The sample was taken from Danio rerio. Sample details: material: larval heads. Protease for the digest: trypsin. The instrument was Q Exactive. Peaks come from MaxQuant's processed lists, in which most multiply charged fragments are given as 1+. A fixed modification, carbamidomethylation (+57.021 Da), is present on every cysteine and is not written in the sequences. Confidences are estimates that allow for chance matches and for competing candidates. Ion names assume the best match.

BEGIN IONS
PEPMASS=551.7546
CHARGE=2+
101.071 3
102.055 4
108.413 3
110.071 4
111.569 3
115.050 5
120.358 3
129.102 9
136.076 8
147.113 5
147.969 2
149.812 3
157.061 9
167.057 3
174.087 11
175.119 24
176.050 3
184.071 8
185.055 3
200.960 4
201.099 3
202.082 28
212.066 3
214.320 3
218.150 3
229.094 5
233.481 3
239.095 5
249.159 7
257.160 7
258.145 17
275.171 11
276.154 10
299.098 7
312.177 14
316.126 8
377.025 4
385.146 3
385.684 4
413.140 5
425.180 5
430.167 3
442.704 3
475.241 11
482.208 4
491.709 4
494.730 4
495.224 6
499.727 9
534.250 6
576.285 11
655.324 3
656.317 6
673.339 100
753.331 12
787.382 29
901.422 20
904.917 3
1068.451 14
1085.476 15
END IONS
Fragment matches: y1 +R at 175.119 | y2 +H at 312.177 | y3 +Y at 475.241 | y4 +T at 576.285 | y5 +P at 673.339 | y6 +N at 787.382 | y7 +N at 901.422 | y8++ +S at 494.730 | b2 +NS at 202.082 | b3 +N at 316.126 | b4 +N at 430.167 | y5-H2O at 655.324 | y5-NH3 at 656.317 | y6-NH3++ at 385.684 | y7-NH3++ at 442.704 | b2-H2O at 184.071 | b2-NH3 at 185.055 | b3-NH3 at 299.098 | b4-NH3 at 413.140 | a2 at 174.087 | internal-NN-CO at 201.099 | internal-NN at 229.094 | H immonium at 110.071 | Y immonium at 136.076
Sequence: NSNNPTYHR (confidence 0.99)
Elemental formula: C45H67N17O16
Precursor mass error: -0.5 ppm
Backbone bonds with an ion: 8 of 8
From protein: Glutamate receptor (si:ch211-251b21.1, B8JLR6)
Location: 273-281
Precursor neutral mass: 1101.495 Da